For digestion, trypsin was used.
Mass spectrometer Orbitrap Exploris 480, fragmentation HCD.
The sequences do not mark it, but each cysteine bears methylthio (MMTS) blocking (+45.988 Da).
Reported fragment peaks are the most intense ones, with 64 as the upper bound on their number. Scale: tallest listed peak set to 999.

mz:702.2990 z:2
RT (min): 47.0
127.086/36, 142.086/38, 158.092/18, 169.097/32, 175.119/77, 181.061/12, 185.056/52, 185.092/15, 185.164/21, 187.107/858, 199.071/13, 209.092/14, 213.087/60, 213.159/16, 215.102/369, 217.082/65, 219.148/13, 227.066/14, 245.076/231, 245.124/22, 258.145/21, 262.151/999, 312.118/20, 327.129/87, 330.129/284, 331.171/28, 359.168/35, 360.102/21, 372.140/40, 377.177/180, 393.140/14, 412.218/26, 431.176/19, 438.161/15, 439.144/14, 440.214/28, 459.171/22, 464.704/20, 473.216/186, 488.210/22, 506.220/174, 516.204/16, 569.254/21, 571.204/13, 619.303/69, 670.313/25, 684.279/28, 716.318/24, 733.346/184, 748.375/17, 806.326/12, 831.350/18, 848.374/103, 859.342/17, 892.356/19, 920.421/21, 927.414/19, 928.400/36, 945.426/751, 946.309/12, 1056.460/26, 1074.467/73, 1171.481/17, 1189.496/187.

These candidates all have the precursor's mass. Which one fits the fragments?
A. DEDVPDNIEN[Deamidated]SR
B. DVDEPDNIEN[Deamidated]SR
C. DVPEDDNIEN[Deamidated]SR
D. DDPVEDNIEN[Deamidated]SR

Option B.

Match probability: 99%
Fragment matches:
| m/z | ion |
|---|---|
| 158.09 | y1-NH3 |
| 175.12 | y1 |
| 185.09 | PD-CO internal |
| 187.11 | a2 |
| 213.09 | PD internal |
| 215.10 | b2 |
| 217.08 | DE-CO internal |
| 227.07 | DE-H2O internal |
| 245.08 | DE internal |
| 245.12 | y2-NH3 |
| 262.15 | y2 |
| 312.12 | b3-H2O |
| 327.13 | PDN internal |
| 330.13 | b3 |
| 359.17 | y3-H2O |
| 377.18 | y3 |
| 431.18 | a4 |
| 440.21 | PDNI internal |
| 459.17 | b4 |
| 464.70 | y8-NH3++ |
| 473.22 | y8++ |
| 488.21 | y4-H2O |
| 506.22 | y4 |
| 569.25 | PDNIE internal |
| 619.30 | y5 |
| 684.28 | PDNIEN[Deamidated] internal |
| 716.32 | y6-NH3 |
| 733.35 | y6 |
| 831.35 | y7-NH3 |
| 848.37 | y7 |
| 927.41 | y8-H2O |
| 928.40 | y8-NH3 |
| 945.43 | y8 |
| 1056.46 | y9-H2O |
| 1074.47 | y9 |
| 1171.48 | y10-H2O |
| 1189.50 | y10 |